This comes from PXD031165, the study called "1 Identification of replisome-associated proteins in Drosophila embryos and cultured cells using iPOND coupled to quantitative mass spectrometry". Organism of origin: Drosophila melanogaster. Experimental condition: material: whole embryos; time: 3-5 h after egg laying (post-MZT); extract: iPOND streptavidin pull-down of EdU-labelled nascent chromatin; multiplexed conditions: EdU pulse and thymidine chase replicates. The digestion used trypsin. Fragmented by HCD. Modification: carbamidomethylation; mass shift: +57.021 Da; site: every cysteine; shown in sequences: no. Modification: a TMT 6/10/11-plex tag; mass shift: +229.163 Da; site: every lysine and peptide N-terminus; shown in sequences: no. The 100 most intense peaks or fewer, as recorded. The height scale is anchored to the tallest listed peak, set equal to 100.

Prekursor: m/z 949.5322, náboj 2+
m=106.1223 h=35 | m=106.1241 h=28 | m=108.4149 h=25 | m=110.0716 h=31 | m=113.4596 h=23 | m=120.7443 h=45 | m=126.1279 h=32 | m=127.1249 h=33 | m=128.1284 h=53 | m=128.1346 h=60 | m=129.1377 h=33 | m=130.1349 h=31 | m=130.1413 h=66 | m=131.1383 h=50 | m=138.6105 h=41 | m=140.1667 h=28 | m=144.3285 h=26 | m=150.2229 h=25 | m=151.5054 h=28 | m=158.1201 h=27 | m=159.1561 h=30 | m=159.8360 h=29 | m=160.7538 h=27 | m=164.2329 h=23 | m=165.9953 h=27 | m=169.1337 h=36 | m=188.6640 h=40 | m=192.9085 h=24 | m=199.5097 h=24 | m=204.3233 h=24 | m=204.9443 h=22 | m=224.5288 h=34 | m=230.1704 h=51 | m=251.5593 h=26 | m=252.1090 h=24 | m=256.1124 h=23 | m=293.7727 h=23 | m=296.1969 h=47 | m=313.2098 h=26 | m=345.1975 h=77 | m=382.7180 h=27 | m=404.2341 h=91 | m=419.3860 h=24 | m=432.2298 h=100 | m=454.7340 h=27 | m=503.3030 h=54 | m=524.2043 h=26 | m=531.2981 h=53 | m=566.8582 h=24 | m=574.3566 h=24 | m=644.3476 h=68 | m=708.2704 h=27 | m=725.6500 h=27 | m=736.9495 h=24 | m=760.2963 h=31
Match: DSVPVVISLDGNQAVR (confidence 90%)
Molecular formula: C79[13C]4H141N22[15N]O27; Theoretical neutral mass: 1897.0472 Da; Intensity explained: 45%; Backbone bonds with an ion: 4 of 15; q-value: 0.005; Order taken from the database: P4-D10, G11-R16
Peak annotations:
  644.3476 y6
  345.1975 b1
  432.2298 b2
  531.2981 b3
  404.2341 a2
  503.3030 a3
  296.1969 VPV internal
  230.1704 intact tag
  126.1279 tag reporter
  127.1249 tag reporter
  128.1284 tag reporter
  128.1346 tag reporter
  129.1377 tag reporter
  130.1349 tag reporter
  130.1413 tag reporter
  131.1383 tag reporter